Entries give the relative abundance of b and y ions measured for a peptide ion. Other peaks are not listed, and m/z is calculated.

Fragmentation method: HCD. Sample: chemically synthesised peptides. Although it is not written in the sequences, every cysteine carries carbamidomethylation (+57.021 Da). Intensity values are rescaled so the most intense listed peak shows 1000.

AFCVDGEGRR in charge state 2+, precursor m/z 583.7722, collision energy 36
    MZ=175.119; ab=612; ann=y1
    MZ=219.113; ab=112; ann=b2
    MZ=287.656; ab=1000; ann=y5++
    MZ=345.170; ab=39; ann=y6++
    MZ=379.143; ab=288; ann=b3
    MZ=388.242; ab=151; ann=y3
    MZ=394.704; ab=82; ann=y7++
    MZ=474.719; ab=200; ann=y8++
    MZ=548.254; ab=188; ann=y9++
    MZ=574.306; ab=276; ann=y5
    MZ=689.333; ab=119; ann=y6
    MZ=788.401; ab=39; ann=y7
    MZ=948.432; ab=33; ann=y8
    MZ=992.425; ab=56; ann=b9

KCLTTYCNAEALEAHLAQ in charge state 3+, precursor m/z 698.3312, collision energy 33
    MZ=147.076; ab=1000; ann=y1
    MZ=218.114; ab=124; ann=y2
    MZ=289.133; ab=63; ann=b2
    MZ=331.198; ab=43; ann=y3
    MZ=384.191; ab=42; ann=b6++
    MZ=391.214; ab=22; ann=y7++
    MZ=402.217; ab=130; ann=b3
    MZ=464.207; ab=35; ann=b7++
    MZ=468.257; ab=291; ann=y4
    MZ=491.254; ab=15; ann=y9++
    MZ=503.265; ab=106; ann=b4
    MZ=521.228; ab=65; ann=b8++
    MZ=539.294; ab=229; ann=y5
    MZ=556.747; ab=277; ann=b9++
    MZ=604.312; ab=302; ann=b5
    MZ=621.268; ab=42; ann=b10++
    MZ=656.787; ab=29; ann=b11++
    MZ=668.336; ab=296; ann=y6
    MZ=767.376; ab=309; ann=b6
    MZ=781.420; ab=285; ann=y7
    MZ=852.457; ab=317; ann=y8
    MZ=881.898; ab=44; ann=b15++
    MZ=927.406; ab=134; ann=b7
    MZ=981.500; ab=157; ann=y9
    MZ=1041.449; ab=105; ann=b8
    MZ=1052.537; ab=59; ann=y10
    MZ=1112.486; ab=61; ann=b9
    MZ=1166.580; ab=25; ann=y11
    MZ=1241.529; ab=24; ann=b10

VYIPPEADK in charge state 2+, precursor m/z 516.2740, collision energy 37
    MZ=147.113; ab=32; ann=y1
    MZ=262.140; ab=31; ann=y2
    MZ=263.139; ab=464; ann=b2
    MZ=280.140; ab=6; ann=y5++
    MZ=328.666; ab=146; ann=y6++
    MZ=333.177; ab=84; ann=y3
    MZ=462.219; ab=30; ann=y4
    MZ=559.272; ab=345; ann=y5
    MZ=656.325; ab=1000; ann=y6
    MZ=769.409; ab=88; ann=y7
    MZ=770.408; ab=8; ann=b7
    MZ=932.472; ab=4; ann=y8

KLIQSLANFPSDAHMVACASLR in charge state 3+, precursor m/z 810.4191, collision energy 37
    MZ=175.119; ab=510; ann=y1
    MZ=242.186; ab=153; ann=b2
    MZ=446.272; ab=133; ann=y4
    MZ=522.758; ab=125; ann=y9++
    MZ=606.303; ab=183; ann=y5
    MZ=677.340; ab=615; ann=y6
    MZ=707.832; ab=447; ann=y13++
    MZ=776.408; ab=629; ann=y7
    MZ=781.366; ab=142; ann=y14++
    MZ=827.424; ab=131; ann=b15++
    MZ=907.449; ab=932; ann=y8
    MZ=1044.508; ab=450; ann=y9
    MZ=1115.545; ab=299; ann=y10
    MZ=1230.572; ab=126; ann=y11
    MZ=1317.604; ab=178; ann=y12
    MZ=1414.657; ab=1000; ann=y13
    MZ=1561.725; ab=146; ann=y14